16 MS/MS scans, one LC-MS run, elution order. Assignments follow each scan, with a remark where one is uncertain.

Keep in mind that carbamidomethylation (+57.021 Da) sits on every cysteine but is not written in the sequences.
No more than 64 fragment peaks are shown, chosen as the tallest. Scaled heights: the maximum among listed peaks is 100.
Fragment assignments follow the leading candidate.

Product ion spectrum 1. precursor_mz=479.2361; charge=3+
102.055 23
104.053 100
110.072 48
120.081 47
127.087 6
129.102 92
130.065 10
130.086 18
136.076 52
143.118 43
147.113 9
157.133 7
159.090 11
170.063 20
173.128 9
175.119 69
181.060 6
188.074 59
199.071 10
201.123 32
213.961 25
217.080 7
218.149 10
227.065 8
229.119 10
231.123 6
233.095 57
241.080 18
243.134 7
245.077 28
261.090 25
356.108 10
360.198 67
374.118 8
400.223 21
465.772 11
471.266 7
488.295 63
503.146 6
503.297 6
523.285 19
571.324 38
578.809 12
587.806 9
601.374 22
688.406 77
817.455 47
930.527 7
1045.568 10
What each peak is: 175.119 is y1; 360.198 is y3; 488.295 is y4; 601.374 is y5; 688.406 is y6; 817.455 is y7; 930.527 is y8; 465.772 is y8++; 1045.568 is y9; 523.285 is y9++; 587.806 is y10++; 261.090 is b2; 471.266 is y4-NH3; 400.223 is y7-H2O++; 578.809 is y10-H2O++; 233.095 is a2; 173.128 is internal-SL-CO; 199.071 is internal-ES-H2O; 201.123 is internal-SL; 217.080 is internal-ES; 227.065 is internal-ED-H2O; 229.119 is internal-DL; 243.134 is internal-LE; 245.077 is internal-ED; 356.108 is internal-EED-H2O; 374.118 is internal-EED; 102.055 is imm(E); 104.053 is imm(M)
Peptide call: MEEDLESLKGQR picked at isotope +1 - 99%
Precursor neutral mass: 1434.686 Da (M+1 peak)

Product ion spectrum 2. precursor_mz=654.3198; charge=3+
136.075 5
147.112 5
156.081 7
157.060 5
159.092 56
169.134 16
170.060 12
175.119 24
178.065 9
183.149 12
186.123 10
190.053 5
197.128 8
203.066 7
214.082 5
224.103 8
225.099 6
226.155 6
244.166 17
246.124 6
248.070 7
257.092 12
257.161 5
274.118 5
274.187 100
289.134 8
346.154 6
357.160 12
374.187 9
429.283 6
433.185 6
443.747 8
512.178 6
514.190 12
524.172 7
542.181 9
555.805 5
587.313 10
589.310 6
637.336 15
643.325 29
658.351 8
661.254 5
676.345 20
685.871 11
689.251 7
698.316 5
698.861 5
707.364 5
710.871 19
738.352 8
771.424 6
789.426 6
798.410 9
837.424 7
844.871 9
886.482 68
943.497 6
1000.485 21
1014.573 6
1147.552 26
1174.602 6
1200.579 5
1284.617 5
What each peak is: 147.112 is y1; 289.134 is y5++; 676.345 is y6; 710.871 is y12++; 1284.617 is b10; 274.118 is a2; 159.092 is imm(W)
Peptide call: DWTHLFNRDVVSMPDK picked at isotope +1 - 35%
Precursor neutral mass: 1959.938 Da (M+1 peak)

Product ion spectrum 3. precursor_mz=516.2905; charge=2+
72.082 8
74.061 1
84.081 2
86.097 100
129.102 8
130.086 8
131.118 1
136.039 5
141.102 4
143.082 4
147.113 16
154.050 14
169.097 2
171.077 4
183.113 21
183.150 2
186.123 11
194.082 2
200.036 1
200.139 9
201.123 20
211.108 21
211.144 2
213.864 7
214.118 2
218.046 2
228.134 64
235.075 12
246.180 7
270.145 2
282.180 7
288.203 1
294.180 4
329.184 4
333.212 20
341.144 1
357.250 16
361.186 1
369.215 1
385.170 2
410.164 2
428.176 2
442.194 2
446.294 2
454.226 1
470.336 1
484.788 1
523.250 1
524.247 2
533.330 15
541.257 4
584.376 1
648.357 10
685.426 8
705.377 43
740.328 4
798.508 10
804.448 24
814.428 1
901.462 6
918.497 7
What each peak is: 147.113 is y1; 246.180 is y2; 333.212 is y3; 446.294 is y4; 533.330 is y5; 648.357 is y6; 705.377 is y7; 804.448 is y8; 918.497 is y9; 228.134 is b2; 129.102 is y1-H2O; 130.086 is y1-NH3; 901.462 is y9-NH3; 211.108 is b2-NH3; 200.139 is a2; 183.113 is internal-SL-H2O; 186.123 is internal-NV-CO; 201.123 is internal-SL; 214.118 is internal-NV; 72.082 is imm(V); 84.081 is imm(K-NH3); 86.097 is imm(L/I)
Peptide call: LNVGDSLSVK - 75%
Precursor neutral mass: 1030.566 Da

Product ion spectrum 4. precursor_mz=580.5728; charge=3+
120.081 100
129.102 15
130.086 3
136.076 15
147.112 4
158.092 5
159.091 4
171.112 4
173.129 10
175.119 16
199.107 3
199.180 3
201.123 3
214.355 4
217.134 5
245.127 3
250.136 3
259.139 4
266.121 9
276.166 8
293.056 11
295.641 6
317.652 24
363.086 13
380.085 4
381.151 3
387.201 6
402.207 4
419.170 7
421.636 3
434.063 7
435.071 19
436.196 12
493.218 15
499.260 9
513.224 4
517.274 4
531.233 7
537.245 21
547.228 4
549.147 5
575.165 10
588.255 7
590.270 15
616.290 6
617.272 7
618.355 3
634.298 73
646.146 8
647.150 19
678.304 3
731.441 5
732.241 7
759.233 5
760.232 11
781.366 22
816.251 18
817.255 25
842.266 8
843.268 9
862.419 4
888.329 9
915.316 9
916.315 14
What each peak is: 175.119 is y1; 276.166 is y2; 436.196 is y3; 537.245 is y4; 634.298 is y5; 317.652 is y5++; 781.366 is y6; 266.121 is b2; 434.063 is b3; 646.146 is b5; 759.233 is b6; 158.092 is y1-NH3; 259.139 is y2-NH3; 419.170 is y3-NH3; 616.290 is y5-H2O; 617.272 is y5-NH3; 862.419 is y7-H2O; 842.266 is b7-H2O; 421.636 is b7-H2O++; 171.112 is internal-PT-CO; 173.129 is internal-TV-CO; 199.107 is internal-PT; 201.123 is internal-TV; 217.134 is internal-FP-CO; 245.127 is internal-FP; 120.081 is imm(F)
Peptide call: HQDPDITVFPTCTR + an iron(III) ion in place of three protons (+52.911 Da) (site open) - 90%
Protein's organism: Dreissena polymorpha; Precursor neutral mass: 1738.697 Da

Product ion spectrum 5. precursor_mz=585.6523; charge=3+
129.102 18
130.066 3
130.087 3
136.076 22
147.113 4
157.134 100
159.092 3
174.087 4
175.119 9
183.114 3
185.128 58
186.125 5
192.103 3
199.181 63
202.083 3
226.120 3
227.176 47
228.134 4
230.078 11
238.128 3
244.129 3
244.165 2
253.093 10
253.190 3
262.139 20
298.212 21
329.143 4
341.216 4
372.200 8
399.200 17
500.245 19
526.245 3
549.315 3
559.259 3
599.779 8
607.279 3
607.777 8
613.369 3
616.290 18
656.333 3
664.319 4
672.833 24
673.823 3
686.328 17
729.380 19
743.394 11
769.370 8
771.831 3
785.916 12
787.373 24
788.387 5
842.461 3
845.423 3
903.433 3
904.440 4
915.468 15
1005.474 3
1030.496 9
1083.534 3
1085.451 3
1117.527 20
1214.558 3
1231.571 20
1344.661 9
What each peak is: 147.113 is y1; 262.139 is y2; 399.200 is y3; 500.245 is y4; 686.328 is y5; 787.373 is y6; 915.468 is y7; 1030.496 is y8; 1117.527 is y9; 1231.571 is y10; 616.290 is y10++; 1344.661 is y11; 672.833 is y11++; 729.380 is y12++; 785.916 is y13++; 842.461 is y14++; 185.128 is b2; 298.212 is b3; 129.102 is y1-H2O; 130.087 is y1-NH3; 244.129 is y2-H2O; 769.370 is y6-H2O; 607.279 is y10-H2O++; 607.777 is y10-NH3++; 664.319 is y11-NH3++; 157.134 is a2; 174.087 is internal-NS-CO; 199.181 is internal-LL-CO; 202.083 is internal-NS; 227.176 is internal-LL; 228.134 is internal-LN; 253.093 is internal-HD; 341.216 is internal-LLN; 526.245 is internal-TWTH; 159.092 is imm(W)
Peptide call: ALLLLNSDKTWTHDK - 75%
Precursor neutral mass: 1753.935 Da

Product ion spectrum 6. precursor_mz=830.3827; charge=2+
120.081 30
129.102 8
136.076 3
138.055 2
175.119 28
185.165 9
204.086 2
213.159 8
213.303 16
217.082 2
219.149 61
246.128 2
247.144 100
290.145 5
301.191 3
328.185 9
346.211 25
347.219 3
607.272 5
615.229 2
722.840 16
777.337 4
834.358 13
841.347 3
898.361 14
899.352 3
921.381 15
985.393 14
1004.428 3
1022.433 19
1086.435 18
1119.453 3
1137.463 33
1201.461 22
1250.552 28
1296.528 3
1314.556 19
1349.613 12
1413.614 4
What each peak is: nothing assigned
Peptide call: none found
Precursor neutral mass: 1658.751 Da

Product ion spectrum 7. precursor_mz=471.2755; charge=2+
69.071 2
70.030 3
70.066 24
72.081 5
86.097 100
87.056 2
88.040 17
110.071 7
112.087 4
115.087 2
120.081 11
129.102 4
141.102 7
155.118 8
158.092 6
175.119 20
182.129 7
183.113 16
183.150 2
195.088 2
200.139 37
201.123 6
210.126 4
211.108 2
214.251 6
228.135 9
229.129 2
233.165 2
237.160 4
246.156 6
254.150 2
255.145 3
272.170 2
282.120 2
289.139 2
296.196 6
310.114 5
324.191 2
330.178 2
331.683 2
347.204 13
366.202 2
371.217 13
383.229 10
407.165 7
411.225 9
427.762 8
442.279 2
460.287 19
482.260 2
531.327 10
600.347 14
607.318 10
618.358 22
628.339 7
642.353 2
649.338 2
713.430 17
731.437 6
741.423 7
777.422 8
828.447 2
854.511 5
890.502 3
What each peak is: 175.119 is y1; 246.156 is y2; 347.204 is y3; 460.287 is y4; 531.327 is y5; 618.358 is y6; 731.437 is y7; 211.108 is b2; 324.191 is b3; 411.225 is b4; 482.260 is b5; 158.092 is y1-NH3; 229.129 is y2-NH3; 330.178 is y3-NH3; 442.279 is y4-H2O; 600.347 is y6-H2O; 713.430 is y7-H2O; 70.030 is a1; 183.113 is a2; 296.196 is a3; 383.229 is a4; 201.123 is internal-IS; 86.097 is imm(L/I); 112.087 is imm(R-NH3)
Peptide call: N[-17.0265]IISALTAR - 75%
Precursor neutral mass: 940.536 Da

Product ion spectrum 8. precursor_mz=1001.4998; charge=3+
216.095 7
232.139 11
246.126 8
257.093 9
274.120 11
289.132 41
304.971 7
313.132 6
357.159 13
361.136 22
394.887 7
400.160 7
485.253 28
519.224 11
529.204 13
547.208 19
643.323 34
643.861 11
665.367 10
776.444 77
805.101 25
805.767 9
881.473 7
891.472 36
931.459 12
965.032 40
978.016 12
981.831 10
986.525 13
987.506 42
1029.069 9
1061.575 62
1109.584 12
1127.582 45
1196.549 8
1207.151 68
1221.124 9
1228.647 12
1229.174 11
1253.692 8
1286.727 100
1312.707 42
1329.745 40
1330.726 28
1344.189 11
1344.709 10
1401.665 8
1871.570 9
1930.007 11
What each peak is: 232.139 is y2; 776.444 is y7; 891.472 is y8; 1061.575 is y10; 1329.745 is y12; 665.367 is y12++; 986.525 is y18++; 1228.647 is y22++; 274.120 is b2; 547.208 is b5; 1312.707 is y12-NH3; 978.016 is y18-NH3++; 313.132 is b3-H2O; 400.160 is b4-H2O; 529.204 is b5-H2O; 246.126 is a2; 519.224 is a5; 357.159 is internal-PVC; 361.136 is internal-SGSE; 485.253 is internal-PVCK; 643.323 is internal-PISCGK
Peptide call: WSGSEPVCKPISCGKPK[+43.0058]GIDFGQIVGR - 20% / WSGSEPVCKPISCGK[+43.0058]PKGIDFGQIVGR - 15%
Precursor neutral mass: 3001.478 Da

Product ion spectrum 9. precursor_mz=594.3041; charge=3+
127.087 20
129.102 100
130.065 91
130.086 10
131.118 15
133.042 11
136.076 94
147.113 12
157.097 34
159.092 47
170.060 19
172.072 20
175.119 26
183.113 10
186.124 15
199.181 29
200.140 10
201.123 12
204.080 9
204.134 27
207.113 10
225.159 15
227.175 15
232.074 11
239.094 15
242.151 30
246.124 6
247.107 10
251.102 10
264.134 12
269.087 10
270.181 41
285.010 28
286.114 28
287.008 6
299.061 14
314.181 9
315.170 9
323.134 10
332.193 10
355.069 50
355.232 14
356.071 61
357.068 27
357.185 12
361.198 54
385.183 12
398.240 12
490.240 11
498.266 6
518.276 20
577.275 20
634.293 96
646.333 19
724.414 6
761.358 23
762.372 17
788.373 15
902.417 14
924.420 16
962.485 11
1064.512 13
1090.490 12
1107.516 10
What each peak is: 175.119 is y1; 361.198 is y2; 490.240 is y3; 577.275 is y4; 634.293 is y5; 1107.516 is y9; 157.097 is b2; 270.181 is b3; 646.333 is b12++; 788.373 is y6-NH3; 902.417 is y7-NH3; 1090.490 is y9-NH3; 129.102 is a2; 199.181 is internal-LL-CO; 227.175 is internal-LL; 242.151 is internal-LQ; 251.102 is internal-YS; 355.232 is internal-LLQ; 136.076 is imm(Y); 159.092 is imm(W)
Peptide call: GVLLQYSTNK[+43.0058]GSEWR - 90%
Protein's organism: Dreissena polymorpha; Precursor neutral mass: 1779.890 Da

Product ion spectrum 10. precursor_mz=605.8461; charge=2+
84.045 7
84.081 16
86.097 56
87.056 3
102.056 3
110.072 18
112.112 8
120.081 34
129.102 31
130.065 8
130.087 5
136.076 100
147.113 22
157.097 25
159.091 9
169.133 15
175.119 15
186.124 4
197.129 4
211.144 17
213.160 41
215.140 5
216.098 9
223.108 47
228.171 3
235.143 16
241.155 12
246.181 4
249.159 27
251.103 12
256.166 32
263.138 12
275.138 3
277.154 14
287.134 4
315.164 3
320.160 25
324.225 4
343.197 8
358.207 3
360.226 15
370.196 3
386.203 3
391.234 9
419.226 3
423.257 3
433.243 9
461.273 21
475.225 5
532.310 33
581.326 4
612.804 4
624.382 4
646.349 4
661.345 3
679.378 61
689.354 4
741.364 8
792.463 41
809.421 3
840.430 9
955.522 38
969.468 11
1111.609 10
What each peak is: 147.113 is y1; 246.181 is y2; 360.226 is y3; 461.273 is y4; 792.463 is y7; 955.522 is y8; 1111.609 is y10; 157.097 is b2; 256.166 is b3; 419.226 is b4; 532.310 is b5; 679.378 is b6; 130.087 is y1-NH3; 343.197 is y3-NH3; 129.102 is a2; 228.171 is a3; 391.234 is a4; 216.098 is internal-TN; 235.143 is internal-VY-CO; 249.159 is internal-YL-CO; 263.138 is internal-VY; 277.154 is internal-YL; 287.134 is internal-ATN; 315.164 is internal-TNV; 320.160 is internal-GVY; 386.203 is internal-ATNV; 433.243 is internal-GVYL; 84.081 is imm(K-NH3); 86.097 is imm(L/I); 87.056 is imm(N); 120.081 is imm(F); 136.076 is imm(Y)
Peptide call: VGVYLFATNVK - 75%
Precursor neutral mass: 1209.678 Da

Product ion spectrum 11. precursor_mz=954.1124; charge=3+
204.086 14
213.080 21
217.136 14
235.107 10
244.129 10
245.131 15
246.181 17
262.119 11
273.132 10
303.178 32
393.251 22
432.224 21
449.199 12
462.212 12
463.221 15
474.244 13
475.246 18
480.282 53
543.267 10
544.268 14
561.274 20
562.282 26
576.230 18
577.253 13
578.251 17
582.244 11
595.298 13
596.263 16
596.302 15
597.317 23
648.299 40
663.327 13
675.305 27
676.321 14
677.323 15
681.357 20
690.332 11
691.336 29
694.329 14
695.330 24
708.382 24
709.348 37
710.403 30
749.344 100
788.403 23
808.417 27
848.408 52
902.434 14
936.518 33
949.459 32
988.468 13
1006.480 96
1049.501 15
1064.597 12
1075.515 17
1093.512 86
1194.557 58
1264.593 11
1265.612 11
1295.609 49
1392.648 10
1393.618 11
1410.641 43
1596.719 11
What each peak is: 303.178 is y3; 432.224 is y4; 648.299 is y6; 749.344 is y7; 848.408 is y8; 949.459 is y9; 1006.480 is y10; 1093.512 is y11; 1194.557 is y12; 988.468 is y10-H2O; 1075.515 is y11-H2O
Peptide call: MSDKKALNFTNWDNTSGTVTSEEGAR picked at isotope +1 - 75% / MSDKKALNFTNWDN[+0.9840]TSGTVTSEEGAR - 5%
Precursor neutral mass: 2859.315 Da (M+1 peak)

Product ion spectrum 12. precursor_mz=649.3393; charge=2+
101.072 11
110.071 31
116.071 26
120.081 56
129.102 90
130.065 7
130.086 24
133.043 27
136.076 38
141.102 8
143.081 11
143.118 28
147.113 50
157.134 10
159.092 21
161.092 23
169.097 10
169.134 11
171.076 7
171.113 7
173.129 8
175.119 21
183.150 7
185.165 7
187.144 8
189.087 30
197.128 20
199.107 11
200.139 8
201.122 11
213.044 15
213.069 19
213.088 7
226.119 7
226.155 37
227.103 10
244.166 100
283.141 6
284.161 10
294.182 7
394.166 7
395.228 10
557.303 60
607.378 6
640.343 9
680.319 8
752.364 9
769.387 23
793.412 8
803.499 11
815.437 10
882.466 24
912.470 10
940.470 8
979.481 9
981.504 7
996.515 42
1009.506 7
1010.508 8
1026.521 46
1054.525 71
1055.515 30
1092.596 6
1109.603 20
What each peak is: 147.113 is y1; 244.166 is y2; 769.387 is y6; 882.466 is y7; 996.515 is y8; 1109.603 is y9; 189.087 is b2; 680.319 is b6; 793.412 is b7; 940.470 is b8; 1054.525 is b9; 129.102 is y1-H2O; 130.086 is y1-NH3; 226.155 is y2-H2O; 752.364 is y6-NH3; 979.481 is y8-NH3; 171.076 is b2-H2O; 284.161 is b3-H2O; 161.092 is a2; 1026.521 is a9; 640.343 is p-H2O++; 120.081 is imm(F)
Peptide call: STLNIEIFNPK with a sodium ion in place of a proton (+21.982 Da) (unlocalised) - 90%
Protein's organism: Dreissena polymorpha; Precursor neutral mass: 1296.664 Da

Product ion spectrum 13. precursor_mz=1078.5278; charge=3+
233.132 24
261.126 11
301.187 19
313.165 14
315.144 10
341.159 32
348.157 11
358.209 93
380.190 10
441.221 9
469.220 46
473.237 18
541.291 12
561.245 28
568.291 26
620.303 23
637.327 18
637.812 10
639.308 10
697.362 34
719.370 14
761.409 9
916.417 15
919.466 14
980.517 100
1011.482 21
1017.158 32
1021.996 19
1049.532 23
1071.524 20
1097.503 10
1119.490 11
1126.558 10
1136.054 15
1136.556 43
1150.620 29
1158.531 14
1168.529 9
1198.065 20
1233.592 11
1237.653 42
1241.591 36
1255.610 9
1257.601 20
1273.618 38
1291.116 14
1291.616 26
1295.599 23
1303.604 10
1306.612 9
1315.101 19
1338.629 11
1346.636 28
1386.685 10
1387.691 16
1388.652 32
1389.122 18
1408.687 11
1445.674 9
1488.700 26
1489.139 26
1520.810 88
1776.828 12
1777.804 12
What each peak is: nothing assigned
Peptide call: unknown
Precursor neutral mass: 3232.562 Da

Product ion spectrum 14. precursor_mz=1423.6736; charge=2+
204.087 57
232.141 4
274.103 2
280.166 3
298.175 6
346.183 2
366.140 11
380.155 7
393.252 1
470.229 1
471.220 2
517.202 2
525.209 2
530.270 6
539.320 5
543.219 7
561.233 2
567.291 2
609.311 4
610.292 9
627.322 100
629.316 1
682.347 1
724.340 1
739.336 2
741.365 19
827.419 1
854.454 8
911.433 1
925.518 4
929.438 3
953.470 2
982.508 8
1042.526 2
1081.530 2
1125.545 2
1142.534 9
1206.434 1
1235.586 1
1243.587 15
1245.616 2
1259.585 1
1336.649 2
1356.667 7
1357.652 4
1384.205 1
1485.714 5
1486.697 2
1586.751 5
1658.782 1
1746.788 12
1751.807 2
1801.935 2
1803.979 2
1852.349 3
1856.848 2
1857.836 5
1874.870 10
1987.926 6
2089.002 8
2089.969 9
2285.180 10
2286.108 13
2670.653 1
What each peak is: 232.141 is y2; 346.183 is y3; 530.270 is y5; 627.322 is y6; 741.365 is y7; 854.454 is y8; 982.508 is y10; 1142.534 is y11; 1243.587 is y12; 1356.667 is y13; 1485.714 is y14; 1586.751 is y15; 1746.788 is y16; 1874.870 is y17; 1987.926 is y18; 2089.002 is y19; 274.103 is b3; 561.233 is b5; 1259.585 is b11; 609.311 is y6-H2O; 610.292 is y6-NH3; 724.340 is y7-NH3; 1856.848 is y17-H2O; 1857.836 is y17-NH3; 543.219 is b5-H2O; 739.336 is b7-H2O; 953.470 is b9-H2O; 1081.530 is b10-H2O; 280.166 is internal-TPV-H2O; 298.175 is internal-TPV; 539.320 is internal-PVTLQ
Peptide call: DGTWTPVTLQCTELTCGALNPPSNGR picked at isotope +1 - 99%
Protein's organism: Dreissena polymorpha; Precursor neutral mass: 2845.333 Da (M+1 peak)

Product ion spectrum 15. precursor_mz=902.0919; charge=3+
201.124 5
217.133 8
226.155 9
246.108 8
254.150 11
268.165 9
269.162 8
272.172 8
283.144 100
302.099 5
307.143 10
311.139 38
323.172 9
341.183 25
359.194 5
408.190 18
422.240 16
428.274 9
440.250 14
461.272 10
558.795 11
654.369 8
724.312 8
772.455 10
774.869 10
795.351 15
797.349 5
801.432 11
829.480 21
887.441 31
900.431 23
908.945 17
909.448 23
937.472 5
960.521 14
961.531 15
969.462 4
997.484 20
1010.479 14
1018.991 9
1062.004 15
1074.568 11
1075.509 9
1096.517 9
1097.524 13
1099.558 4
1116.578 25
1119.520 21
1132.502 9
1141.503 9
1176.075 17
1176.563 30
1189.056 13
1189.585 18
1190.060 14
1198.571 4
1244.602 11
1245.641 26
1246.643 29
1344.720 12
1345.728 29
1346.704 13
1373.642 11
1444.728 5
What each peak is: nothing assigned
Peptide call: no peptide assigned
Precursor neutral mass: 2703.254 Da

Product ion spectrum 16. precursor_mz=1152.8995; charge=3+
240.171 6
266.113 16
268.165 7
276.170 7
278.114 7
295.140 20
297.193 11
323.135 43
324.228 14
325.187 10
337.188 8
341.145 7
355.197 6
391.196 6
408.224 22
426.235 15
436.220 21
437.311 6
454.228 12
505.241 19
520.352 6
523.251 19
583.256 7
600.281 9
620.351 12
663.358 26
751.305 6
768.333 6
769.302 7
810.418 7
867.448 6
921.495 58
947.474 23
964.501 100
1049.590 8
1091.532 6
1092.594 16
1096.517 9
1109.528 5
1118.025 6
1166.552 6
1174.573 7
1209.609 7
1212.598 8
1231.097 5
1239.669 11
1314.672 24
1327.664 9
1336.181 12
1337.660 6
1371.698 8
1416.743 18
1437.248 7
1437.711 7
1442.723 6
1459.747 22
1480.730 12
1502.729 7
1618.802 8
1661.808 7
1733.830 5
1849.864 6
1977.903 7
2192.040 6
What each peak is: 663.358 is y5; 810.418 is y6; 867.448 is y7; 964.501 is y8; 1092.594 is y9; 1239.669 is y10; 1459.747 is y12; 1661.808 is y14; 1118.025 is y19++; 1174.573 is y20++; 1231.097 is y21++; 1336.181 is y23++; 341.145 is b4; 454.228 is b5; 947.474 is y8-NH3; 1442.723 is y12-NH3; 1327.664 is y23-NH3++; 266.113 is b3-H2O; 323.135 is b4-H2O; 436.220 is b5-H2O; 523.251 is b6-H2O; 768.333 is b8-H2O; 426.235 is a5; 268.165 is internal-PGL; 276.170 is internal-FK; 324.228 is internal-PLL; 325.187 is internal-NPL; 355.197 is internal-PGLS; 437.311 is internal-PLLL; 600.281 is internal-PGLSMN
Peptide call: EGPGLSMNPLLLTLEDDSDGYFKPGFPYK[+43.0058]GR - 40%
Precursor neutral mass: 3455.677 Da

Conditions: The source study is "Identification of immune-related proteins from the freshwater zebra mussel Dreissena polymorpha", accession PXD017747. Species: Dreissena polymorpha. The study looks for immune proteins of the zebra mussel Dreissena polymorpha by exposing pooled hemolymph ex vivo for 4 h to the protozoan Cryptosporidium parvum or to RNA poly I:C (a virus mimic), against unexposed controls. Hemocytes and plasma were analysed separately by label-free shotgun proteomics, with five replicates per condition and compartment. Proteolysis was carried out with trypsin. These spectra were measured on Q Exactive HF.